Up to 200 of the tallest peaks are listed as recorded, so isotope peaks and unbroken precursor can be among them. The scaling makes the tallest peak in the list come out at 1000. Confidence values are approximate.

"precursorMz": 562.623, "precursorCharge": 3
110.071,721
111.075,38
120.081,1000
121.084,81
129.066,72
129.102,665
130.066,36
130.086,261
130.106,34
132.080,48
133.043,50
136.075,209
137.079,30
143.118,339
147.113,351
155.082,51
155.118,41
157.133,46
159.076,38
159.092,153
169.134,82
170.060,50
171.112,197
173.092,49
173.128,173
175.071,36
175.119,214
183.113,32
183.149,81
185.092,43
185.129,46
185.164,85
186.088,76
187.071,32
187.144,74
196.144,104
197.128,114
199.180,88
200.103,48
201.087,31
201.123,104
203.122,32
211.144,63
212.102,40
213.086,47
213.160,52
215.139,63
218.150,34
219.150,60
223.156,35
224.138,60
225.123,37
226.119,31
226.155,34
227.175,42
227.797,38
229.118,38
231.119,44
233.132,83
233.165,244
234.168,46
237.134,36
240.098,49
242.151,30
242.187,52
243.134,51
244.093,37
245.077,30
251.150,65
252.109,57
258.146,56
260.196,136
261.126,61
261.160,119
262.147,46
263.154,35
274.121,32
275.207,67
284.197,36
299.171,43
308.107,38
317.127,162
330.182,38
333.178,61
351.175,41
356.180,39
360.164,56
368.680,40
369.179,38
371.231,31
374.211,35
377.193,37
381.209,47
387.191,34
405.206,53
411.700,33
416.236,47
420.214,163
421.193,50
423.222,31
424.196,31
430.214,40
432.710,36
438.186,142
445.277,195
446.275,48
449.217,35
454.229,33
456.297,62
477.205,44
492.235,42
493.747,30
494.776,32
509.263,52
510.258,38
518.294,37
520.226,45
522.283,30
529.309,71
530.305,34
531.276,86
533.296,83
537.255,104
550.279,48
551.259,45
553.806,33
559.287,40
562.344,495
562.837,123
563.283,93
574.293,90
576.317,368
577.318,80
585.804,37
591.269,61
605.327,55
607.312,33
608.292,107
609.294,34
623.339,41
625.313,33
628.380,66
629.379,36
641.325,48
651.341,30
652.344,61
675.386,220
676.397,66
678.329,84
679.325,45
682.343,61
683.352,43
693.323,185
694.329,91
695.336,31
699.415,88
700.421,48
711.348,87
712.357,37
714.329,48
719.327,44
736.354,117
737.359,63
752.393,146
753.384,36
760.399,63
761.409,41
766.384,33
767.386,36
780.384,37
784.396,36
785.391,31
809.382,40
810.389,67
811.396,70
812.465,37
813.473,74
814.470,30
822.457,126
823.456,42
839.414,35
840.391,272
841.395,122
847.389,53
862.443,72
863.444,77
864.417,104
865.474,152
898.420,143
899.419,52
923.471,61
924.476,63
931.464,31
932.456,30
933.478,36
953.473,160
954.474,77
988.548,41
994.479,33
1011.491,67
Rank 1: WNHVAQQFVMGQLK (confidence 0.99)
PTMs: none | Elemental formula: C77H116N22O19S | Calculated mass: 1684.8508 Da | Matched intensity: 37% | Bonds covered: 10 of 13 | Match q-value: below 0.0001 | Order not shown by the fragments: W1-H3, G11-Q12
Interpreted peaks: [(110.071, "H immonium"), (111.075, "H immonium 13C"), (120.081, "F immonium"), (121.084, "F immonium 13C"), (129.102, "y1-H2O"), (130.086, "y1-NH3"), (130.106, "y1-H2O 13C"), (147.113, "y1"), (159.092, "W immonium"), (242.187, "y2-H2O"), (260.196, "y2"), (299.171, "internal VAQ"), (317.127, "internal MGQ"), (351.175, "internal NHV"), (360.164, "b6-NH3^2"), (368.680, "b6^2"), (369.179, "b6^2 13C"), (371.231, "y3-NH3"), (424.196, "b7-NH3^2"), (430.214, "internal MGQL"), (432.710, "b7^2"), (438.186, "b3"), (445.277, "y4"), (446.275, "y4 13C"), (509.263, "a4"), (520.226, "b4-NH3"), (531.276, "y9-NH3^2"), (537.255, "b4"), (559.287, "y5-NH3"), (576.317, "y5"), (577.318, "y5 13C"), (591.269, "b5-NH3"), (608.292, "b5"), (609.294, "b5 13C"), (675.386, "y6"), (719.327, "b6-NH3"), (736.354, "b6"), (737.359, "b6 13C"), (822.457, "y7"), (823.456, "y7 13C"), (847.389, "b7-NH3"), (864.417, "b7"), (933.478, "y8-NH3"), (1011.491, "b8")]
Likely also present: AVIFC[Carbamidomethyl]LSADK [z=2] - b2 171.112, b3 284.197, y3 333.178, y5 533.296, y6 693.323, y7 840.391, b8 862.443, y8 953.473

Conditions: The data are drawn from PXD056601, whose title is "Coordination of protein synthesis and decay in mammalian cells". This one is from Mus musculus. Enzymatic digestion was performed using trypsin. Instrument = Orbitrap Exploris 480; fragmentation = HCD.